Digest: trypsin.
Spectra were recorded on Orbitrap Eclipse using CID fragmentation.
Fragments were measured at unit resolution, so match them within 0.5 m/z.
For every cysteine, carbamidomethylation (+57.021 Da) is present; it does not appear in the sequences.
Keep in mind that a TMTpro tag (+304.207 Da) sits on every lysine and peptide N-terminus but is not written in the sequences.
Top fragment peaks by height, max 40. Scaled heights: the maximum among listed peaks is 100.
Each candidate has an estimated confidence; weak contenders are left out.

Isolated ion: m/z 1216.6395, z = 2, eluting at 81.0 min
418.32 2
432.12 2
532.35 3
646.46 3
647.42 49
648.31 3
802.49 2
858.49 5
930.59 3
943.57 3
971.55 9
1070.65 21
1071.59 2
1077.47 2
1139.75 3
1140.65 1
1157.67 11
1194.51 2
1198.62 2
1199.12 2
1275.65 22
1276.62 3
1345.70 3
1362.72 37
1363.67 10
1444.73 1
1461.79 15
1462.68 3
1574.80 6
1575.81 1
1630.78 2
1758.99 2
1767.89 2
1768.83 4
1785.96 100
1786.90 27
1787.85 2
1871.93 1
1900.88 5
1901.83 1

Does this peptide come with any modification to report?
Nope.

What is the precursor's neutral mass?
It is 2431.264 Da, since (m/z − 1.00728) × 2 gives that value.

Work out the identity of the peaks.
418.32 [b1], 532.35 [b2], 647.42 [b3], 648.31 [b3 isotope], 802.49 [y6], 858.49 [b5], 930.59 [y7], 943.57 [a6], 971.55 [b6], 1070.65 [b7], 1071.59 [b7 isotope], 1077.47 [y8], 1139.75 [b8-H2O], 1157.67 [b8], 1275.65 [y10], 1276.62 [y10 isotope], 1345.70 [y11-NH3], 1362.72 [y11], 1363.67 [y11 isotope], 1444.73 [y12-NH3], 1461.79 [y12], 1462.68 [y12 isotope], 1574.80 [y13], 1575.81 [y13 isotope], 1758.99 [b13], 1767.89 [y15-H2O], 1768.83 [y15-NH3], 1785.96 [y15], 1786.90 [y15 isotope], 1900.88 [y16], 1901.83 [y16 isotope]

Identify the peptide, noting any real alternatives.
LNDPNIVSPTFQQLEQER
ID confidence: 0.99
Alternative assignments: none

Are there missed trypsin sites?
No, none.

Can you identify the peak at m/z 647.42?
The ion b3 gives the peak at m/z 647.42; it corresponds to the first 3 residues (LND), charge 1+.

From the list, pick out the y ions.
y6, y7, y8, y10, y11, y12, y13, y15 and y16.

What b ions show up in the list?
b1, b2, b3, b5, b6, b7, b8 and b13.